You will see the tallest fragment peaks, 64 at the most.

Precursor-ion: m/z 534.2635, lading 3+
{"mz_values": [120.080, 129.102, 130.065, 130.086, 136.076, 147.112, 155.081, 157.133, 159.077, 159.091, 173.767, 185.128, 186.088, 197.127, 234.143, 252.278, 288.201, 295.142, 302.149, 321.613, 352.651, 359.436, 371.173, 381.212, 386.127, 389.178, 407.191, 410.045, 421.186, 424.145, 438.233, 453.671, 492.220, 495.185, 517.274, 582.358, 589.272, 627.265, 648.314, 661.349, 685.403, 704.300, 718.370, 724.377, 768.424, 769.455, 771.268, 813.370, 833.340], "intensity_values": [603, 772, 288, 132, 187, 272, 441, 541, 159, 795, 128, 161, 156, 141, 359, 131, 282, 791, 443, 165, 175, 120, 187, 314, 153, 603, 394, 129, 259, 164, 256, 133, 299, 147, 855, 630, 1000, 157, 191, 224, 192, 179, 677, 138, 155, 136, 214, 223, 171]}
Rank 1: TGVKPVWEDPANC(+57.02)K (confidence 0.99)
Mods: carbamidomethylation on C13; Theoretical neutral mass: 1599.7715 Da; Intensity explained: 37%; From protein: Eukaryotic translation initiation factor 4E-4 (ife-4, Q22888); Species: Caenorhabditis elegans; Precursor neutral mass: 1599.769 Da; Stretches of unproven order: T1-G2, V3-V6, N12-C13
Peaks accounted for:
y1+: 147.112
y3+: 421.186
y4+: 492.220
y5+: 589.272
y5++: 295.142
y6+: 704.300
y6++: 352.651
y7+: 833.340
b2+: 159.077
b6+: 582.358
y1-H2O+: 129.102
y1-NH3+: 130.086
imm. W: 159.091

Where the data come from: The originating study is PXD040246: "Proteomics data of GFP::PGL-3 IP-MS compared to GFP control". The biological source of the sample is Caenorhabditis elegans. Conditions of this sample: material: embryos; treatment: heat stress (26 °C); extract: GFP-Trap immunoprecipitation. For digestion, trypsin was used. Instrument: Orbitrap Exploris 480 (fragmentation by HCD).